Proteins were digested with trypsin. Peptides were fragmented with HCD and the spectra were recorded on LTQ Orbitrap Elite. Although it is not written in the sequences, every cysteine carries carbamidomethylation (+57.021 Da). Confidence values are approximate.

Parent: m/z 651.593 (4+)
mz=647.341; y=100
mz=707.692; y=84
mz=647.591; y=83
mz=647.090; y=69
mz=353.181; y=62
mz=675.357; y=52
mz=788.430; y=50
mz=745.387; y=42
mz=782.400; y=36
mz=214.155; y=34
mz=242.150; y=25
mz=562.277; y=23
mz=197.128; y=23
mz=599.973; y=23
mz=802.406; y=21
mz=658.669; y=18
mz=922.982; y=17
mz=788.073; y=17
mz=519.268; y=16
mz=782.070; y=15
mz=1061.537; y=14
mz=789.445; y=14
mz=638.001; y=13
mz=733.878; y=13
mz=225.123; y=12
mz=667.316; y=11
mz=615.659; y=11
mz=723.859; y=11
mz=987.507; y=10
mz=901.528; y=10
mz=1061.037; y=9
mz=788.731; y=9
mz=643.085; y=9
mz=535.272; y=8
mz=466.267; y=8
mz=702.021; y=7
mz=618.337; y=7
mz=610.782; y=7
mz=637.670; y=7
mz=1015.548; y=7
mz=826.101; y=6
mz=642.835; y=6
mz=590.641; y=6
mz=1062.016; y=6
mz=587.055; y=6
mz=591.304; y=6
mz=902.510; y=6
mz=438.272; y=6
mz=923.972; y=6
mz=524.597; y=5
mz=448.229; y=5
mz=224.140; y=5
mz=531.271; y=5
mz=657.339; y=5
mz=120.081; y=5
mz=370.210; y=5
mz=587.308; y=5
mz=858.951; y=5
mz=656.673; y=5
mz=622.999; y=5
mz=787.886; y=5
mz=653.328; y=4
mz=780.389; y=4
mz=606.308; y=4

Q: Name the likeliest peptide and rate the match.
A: QLQIFEGAIHGQEHNLLGVAWSR
P(correct): 99%

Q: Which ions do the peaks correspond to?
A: precursor-NH3⁴⁺ 647.341, y19³⁺ 707.692, precursor-NH3⁴⁺ M+1 647.591, precursor-H2O⁴⁺ 647.090, b3-NH3 353.181, y6 675.357, y7 788.430, y20³⁺ 745.387, a2 214.155, b2 242.150, y14²⁺ 802.406, y18³⁺ 658.669, y17²⁺ 922.982, y21³⁺ 788.073, y4 519.268, y19²⁺ M+1 1061.537, y13²⁺ 733.878, b2-NH3 225.123, y17³⁺ 615.659, y18²⁺ 987.507, y8 901.528, y19²⁺ 1061.037, y14³⁺ 535.272, b4-NH3 466.267, y5 618.337, y21⁴⁺ 591.304, y3 448.229, b2-H2O 224.140, y6-H2O 657.339, imm. F 120.081, b3 370.210, y15²⁺ 858.951, b12-NH3²⁺ 653.328